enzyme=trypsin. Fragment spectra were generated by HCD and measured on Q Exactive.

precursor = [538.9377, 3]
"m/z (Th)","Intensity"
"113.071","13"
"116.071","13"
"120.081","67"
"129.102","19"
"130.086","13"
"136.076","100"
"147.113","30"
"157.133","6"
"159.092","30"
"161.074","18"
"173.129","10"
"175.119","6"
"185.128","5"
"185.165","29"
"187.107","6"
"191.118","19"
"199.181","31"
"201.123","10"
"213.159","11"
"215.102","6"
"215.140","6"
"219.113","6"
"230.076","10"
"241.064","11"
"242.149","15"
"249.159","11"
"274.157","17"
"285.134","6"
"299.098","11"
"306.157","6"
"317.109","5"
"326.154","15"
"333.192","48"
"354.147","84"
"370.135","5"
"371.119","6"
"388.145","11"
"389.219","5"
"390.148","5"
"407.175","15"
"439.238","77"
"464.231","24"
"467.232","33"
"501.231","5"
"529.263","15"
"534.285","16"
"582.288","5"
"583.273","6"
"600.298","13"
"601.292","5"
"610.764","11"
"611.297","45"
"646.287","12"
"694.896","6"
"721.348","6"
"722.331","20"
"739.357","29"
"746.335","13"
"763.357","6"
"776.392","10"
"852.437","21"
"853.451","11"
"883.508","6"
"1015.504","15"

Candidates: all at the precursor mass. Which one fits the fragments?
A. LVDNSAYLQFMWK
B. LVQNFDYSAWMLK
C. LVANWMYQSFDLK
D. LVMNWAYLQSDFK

LVDNSAYLQFMWK, candidate A. Matched b and y ion counts: 12 for A, 2 for B, 2 for C and 2 for D.

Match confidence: very high, 99%
Fragment annotation: 147.113 -> y(1) +K | 333.192 -> y(2) +W | 464.231 -> y(3) +M | 611.297 -> y(4) +F | 306.157 -> y(4)(2+) | 739.357 -> y(5) +Q | 852.437 -> y(6) +L | 1015.504 -> y(7) +Y | 213.159 -> b(2) +LV | 529.263 -> b(5) +DNS | 600.298 -> b(6) +A | 763.357 -> b(7) +Y | 129.102 -> y(1)-H2O | 130.086 -> y(1)-NH3 | 722.331 -> y(5)-NH3 | 582.288 -> b(6)-H2O | 583.273 -> b(6)-NH3 | 746.335 -> b(7)-NH3 | 185.165 -> a(2) | 187.107 -> VD-CO internal | 215.102 -> VD internal | 230.076 -> DN internal | 242.149 -> LQ internal | 299.098 -> DNS-H2O internal | 317.109 -> DNS internal | 388.145 -> DNSA internal | 389.219 -> LQF internal | 407.175 -> QFM internal | 120.081 -> immonium F | 136.076 -> immonium Y | 159.092 -> immonium W